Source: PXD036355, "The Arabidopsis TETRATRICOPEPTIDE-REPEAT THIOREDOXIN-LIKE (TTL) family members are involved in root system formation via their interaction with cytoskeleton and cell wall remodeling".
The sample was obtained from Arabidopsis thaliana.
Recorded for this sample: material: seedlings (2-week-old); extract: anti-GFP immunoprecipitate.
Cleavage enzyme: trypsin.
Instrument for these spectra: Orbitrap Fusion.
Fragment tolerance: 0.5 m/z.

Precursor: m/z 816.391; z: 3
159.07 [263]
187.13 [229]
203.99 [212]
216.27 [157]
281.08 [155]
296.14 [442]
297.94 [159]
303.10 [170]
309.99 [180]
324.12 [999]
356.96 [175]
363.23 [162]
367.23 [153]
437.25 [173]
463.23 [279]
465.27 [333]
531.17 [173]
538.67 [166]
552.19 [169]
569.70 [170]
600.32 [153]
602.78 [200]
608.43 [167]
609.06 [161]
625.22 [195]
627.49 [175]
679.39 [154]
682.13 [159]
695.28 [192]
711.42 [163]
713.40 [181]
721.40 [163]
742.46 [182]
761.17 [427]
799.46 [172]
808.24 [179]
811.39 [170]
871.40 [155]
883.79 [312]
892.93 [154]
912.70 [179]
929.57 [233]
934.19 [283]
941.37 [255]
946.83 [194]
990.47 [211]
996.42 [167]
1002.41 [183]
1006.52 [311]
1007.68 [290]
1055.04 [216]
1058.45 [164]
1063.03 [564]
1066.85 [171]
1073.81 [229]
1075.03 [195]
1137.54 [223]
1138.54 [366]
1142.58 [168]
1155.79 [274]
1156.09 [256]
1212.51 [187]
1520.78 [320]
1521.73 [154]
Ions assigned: 203.99 -> y2; 303.10 -> y3; 695.28 -> y6; 990.47 -> y9; 1137.54 -> y10; 569.70 -> y10^2+; 1155.79 -> y19^2+; 324.12 -> b2; 437.25 -> b3; 799.46 -> b6; 187.13 -> y2-NH3; 296.14 -> a2; 159.07 -> imm W
Top hit: HWITFNEPWVFSHAGYD[+57.0215]VGK
ID confidence: 40%
Also possible: HWITFNEPWVFSH[+57.0215]AGYDVGK (prob. 15%)
Positional isomers that this scan does not fully resolve.
Precursor neutral mass: 2446.151 Da